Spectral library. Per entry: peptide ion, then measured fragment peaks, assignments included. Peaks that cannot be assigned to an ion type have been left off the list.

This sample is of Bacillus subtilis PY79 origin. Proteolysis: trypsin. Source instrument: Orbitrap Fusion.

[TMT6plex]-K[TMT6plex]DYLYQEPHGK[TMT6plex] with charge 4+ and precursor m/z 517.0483
peak_mz 101.071 | y 63 | label imm Q / peak_mz 110.071 | y 157 | label imm H
peak_mz 136.076 | y 174 | label imm Y / peak_mz 207.124 | y 69 | label PH-CO internal
peak_mz 230.171 | y 282 | label intact tag / peak_mz 235.119 | y 107 | label PH internal
peak_mz 376.277 | y 181 | label y1 / peak_mz 433.298 | y 999 | label y2
peak_mz 570.358 | y 714 | label y3 / peak_mz 649.399 | y 74 | label y4-H2O
peak_mz 667.411 | y 380 | label y4 / peak_mz 702.458 | y 505 | label b2
peak_mz 778.443 | y 71 | label y5-H2O / peak_mz 837.523 | y 48 | label a3
peak_mz 865.522 | y 392 | label b3 / peak_mz 950.611 | y 321 | label a4
peak_mz 978.606 | y 851 | label b4 / peak_mz 1033.092 | y 126 | label precursor^2+
peak_mz 1113.678 | y 306 | label a5 / peak_mz 1141.669 | y 792 | label b5
peak_mz 1241.733 | y 271 | label a6 / peak_mz 1269.735 | y 667 | label b6
peak_mz 1381.749 | y 48 | label b7-NH3 / peak_mz 1398.773 | y 503 | label b7
peak_mz 1495.830 | y 45 | label b8
Match confidence: 99%

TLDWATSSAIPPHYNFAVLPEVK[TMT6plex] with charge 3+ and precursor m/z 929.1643
peak_mz 110.071 | y 162 | label imm H / peak_mz 120.081 | y 72 | label imm F
peak_mz 136.076 | y 85 | label imm Y / peak_mz 159.091 | y 192 | label imm W
peak_mz 187.144 | y 301 | label a2 / peak_mz 207.124 | y 27 | label PH-CO internal
peak_mz 213.160 | y 28 | label VL internal / peak_mz 215.139 | y 102 | label b2
peak_mz 230.170 | y 301 | label intact tag / peak_mz 235.119 | y 76 | label PH internal
peak_mz 258.124 | y 28 | label WA internal / peak_mz 273.135 | y 50 | label HY-CO internal
peak_mz 274.119 | y 103 | label DW-CO internal / peak_mz 301.130 | y 61 | label HY internal
peak_mz 302.114 | y 103 | label DW internal / peak_mz 312.155 | y 27 | label b3-H2O
peak_mz 330.166 | y 144 | label b3 / peak_mz 332.172 | y 52 | label PPH internal
peak_mz 333.156 | y 27 | label NFA internal / peak_mz 373.151 | y 51 | label DWA internal
peak_mz 376.276 | y 317 | label y1 / peak_mz 475.345 | y 249 | label y2
peak_mz 495.236 | y 85 | label PPHY internal / peak_mz 587.287 | y 35 | label b5
peak_mz 604.388 | y 91 | label y3 / peak_mz 609.280 | y 52 | label PPHYN internal
peak_mz 701.441 | y 999 | label y4 / peak_mz 756.350 | y 83 | label PPHYNF internal
peak_mz 814.526 | y 217 | label y5 / peak_mz 913.593 | y 96 | label y6
peak_mz 984.632 | y 113 | label y7 / peak_mz 1739.972 | y 300 | label y13
Match confidence: 99%